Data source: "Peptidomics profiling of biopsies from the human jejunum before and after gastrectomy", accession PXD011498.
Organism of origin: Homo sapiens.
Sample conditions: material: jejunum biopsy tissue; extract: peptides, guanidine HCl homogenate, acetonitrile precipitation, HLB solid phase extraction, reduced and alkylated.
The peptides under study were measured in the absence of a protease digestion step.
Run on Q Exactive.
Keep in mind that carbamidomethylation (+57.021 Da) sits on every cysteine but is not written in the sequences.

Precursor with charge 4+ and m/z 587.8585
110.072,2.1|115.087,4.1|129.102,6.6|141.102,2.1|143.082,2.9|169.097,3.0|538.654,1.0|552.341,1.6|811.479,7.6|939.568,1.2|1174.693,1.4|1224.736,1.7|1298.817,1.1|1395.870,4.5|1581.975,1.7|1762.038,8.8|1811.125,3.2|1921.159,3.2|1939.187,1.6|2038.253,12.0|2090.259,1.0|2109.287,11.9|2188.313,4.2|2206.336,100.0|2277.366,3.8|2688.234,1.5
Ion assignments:
811.479: y7
939.568: y8 +K
1224.736: y11 +TLA
1581.975: y14 +TKK
1811.125: y16 +TK
1939.187: y17 +Q
2038.253: y18 +V
2109.287: y19 +A
2206.336: y20 +P
552.341: y20^4+
2277.366: y21 +A
143.082: b2 +AA
1921.159: y17-18
2188.313: y20-18
115.087: a2
141.102: AP-28 internal
169.097: AP internal
Interpretation: AAPAVQTKTKKTLAKPNIRNVV
Reliability: 90%
Modified residues: none | Precursor error: -0.6 ppm | Explained intensity: 85% | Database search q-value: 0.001 | Organism: Homo sapiens | Order taken from the database: T7-K8, T9-K11, T12-A14, P16-V22